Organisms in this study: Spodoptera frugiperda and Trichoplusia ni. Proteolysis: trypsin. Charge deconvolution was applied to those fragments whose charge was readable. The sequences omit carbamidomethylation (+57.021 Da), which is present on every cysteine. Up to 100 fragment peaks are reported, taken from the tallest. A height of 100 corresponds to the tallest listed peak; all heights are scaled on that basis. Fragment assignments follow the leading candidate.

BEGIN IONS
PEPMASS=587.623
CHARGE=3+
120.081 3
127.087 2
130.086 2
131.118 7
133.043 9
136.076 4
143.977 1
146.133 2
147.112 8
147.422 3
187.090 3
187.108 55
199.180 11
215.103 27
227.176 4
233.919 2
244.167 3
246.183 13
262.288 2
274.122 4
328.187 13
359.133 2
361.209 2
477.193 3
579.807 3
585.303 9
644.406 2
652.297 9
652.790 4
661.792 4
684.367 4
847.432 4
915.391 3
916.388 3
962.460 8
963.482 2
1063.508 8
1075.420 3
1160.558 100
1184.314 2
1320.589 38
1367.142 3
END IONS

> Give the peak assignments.
147.11 [y1 +K], 246.18 [y2 +V], 361.21 [y3 +D], 585.30 [y5 +SH], 684.37 [y6 +V], 847.43 [y7 +Y], 962.46 [y8 +D], 1063.51 [y9 +T], 1160.56 [y10 +P], 1320.59 [y11 +C], 215.10 [b2 +DV], 328.19 [b3 +L], 130.09 [y1-NH3], 187.11 [a2], 199.18 [internal LL-CO], 227.18 [internal LL], 274.12 [internal LC], 133.04 [imm. C(cam)], 136.08 [imm. Y]

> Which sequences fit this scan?
DVLLCPTDYVSHDVK - high, 99%

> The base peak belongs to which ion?
m/z 1160.558 is identified as y10, representing the last 10 residues (PTDYVSHDVK), charge 1+.

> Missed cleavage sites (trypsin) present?
Zero missed sites.

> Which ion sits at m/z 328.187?
m/z 328.187 corresponds to b3, i.e. the first 3 residues (DVL), charge 1+.